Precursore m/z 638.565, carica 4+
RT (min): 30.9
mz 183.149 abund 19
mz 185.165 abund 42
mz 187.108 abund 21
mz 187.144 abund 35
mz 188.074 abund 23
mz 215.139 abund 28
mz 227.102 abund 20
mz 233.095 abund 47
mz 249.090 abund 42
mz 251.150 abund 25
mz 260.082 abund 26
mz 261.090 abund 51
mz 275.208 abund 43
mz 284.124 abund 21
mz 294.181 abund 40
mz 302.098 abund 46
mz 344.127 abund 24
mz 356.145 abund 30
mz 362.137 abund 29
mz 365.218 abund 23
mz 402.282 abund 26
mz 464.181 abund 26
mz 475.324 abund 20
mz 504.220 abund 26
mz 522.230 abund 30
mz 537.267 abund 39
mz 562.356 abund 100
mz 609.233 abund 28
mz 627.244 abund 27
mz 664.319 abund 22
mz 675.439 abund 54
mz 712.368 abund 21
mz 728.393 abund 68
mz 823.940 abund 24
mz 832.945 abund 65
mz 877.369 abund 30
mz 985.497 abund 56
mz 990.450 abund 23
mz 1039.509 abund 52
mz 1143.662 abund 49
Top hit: M[Oxidation]TNTYM[Oxidation]LPGEHTPEEIISTVKK - very likely, 90%
Elemental formula: C110H179N27O38S2
Explained intensity: 39%
Order taken from the database: M1-T2, N3-T4, M6-L7, P8-T12, P13-I16, T19-V20
Assigned peaks: y2 +KK 275.208, y4 +TV 475.324, y5 +S 562.356, y6 +I 675.439, y10 1143.662, y15 2+ 832.945, b2 +M[Oxidation]T 249.090, b4 +NT 464.181, b5 +Y 627.244, y15-H2O 2+ 823.940, b5-H2O 609.233, PGE internal 284.124, PEE internal 356.145, PGEHT internal 522.230

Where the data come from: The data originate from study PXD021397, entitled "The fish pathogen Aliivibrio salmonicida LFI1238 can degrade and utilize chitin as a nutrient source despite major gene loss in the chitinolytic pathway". Source species: Aliivibrio salmonicida LFI1238. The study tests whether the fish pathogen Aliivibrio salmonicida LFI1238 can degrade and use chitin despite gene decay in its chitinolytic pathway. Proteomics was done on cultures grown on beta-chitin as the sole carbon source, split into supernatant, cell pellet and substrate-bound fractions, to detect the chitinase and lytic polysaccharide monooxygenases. Sample details: strain: LFI1238; medium: minimal medium with 1% beta-chitin as sole carbon source; time: mid-exponential phase. The digest was prepared with trypsin. For these measurements the instrument was Q Exactive and fragmentation was done by HCD.